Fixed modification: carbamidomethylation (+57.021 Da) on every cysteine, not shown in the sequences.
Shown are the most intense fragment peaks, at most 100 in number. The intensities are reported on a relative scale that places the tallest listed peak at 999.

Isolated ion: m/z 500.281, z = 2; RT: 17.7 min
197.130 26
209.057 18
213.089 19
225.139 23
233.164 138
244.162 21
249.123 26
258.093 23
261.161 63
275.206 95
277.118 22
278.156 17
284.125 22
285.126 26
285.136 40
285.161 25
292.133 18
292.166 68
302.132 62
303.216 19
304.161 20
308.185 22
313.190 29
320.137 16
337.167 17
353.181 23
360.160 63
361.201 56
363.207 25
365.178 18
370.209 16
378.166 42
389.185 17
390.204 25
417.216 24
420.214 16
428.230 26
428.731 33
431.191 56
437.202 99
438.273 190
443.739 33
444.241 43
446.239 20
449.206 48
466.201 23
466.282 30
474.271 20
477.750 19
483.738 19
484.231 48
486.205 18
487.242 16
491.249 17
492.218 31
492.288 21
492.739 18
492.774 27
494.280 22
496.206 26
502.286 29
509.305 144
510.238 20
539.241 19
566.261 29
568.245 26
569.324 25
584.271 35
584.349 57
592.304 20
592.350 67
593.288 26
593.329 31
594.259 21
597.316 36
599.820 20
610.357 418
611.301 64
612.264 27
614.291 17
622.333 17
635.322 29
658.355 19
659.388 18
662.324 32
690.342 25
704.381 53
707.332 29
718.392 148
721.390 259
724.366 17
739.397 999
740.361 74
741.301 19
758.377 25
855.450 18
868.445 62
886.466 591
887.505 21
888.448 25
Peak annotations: {"y2+": 275.206, "y3+": 438.273, "y4+": 509.305, "y5+": 610.357, "y6+": 739.397, "y6++": 370.209, "y7+": 886.466, "y7++": 443.739, "b2+": 261.161, "b3+": 390.204, "b4+": 491.249, "y4-NH3+": 492.288, "y5-H2O+": 592.350, "y5-NH3+": 593.329, "y6-H2O+": 721.390, "y6-H2O++": 361.201, "y7-H2O+": 868.445, "b6-H2O+": 707.332, "a2+": 233.164, "internal FE-CO": 249.123, "internal FE": 277.118, "internal YK": 292.166, "internal FET": 378.166, "internal FETA": 449.206}
Best hit: LFETAYKK
Reliability: 0.99
Could also be: nothing close
Backbone bonds with an ion: 6 of 7; Neutral mass: 998.547 Da; Stretches of unproven order: none

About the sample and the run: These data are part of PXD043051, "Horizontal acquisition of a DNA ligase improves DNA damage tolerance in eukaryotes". This sample is of Adineta vaga origin. Sample details: material: whole animal soluble protein extract. enzyme=trypsin. The instrument was timsTOF Pro.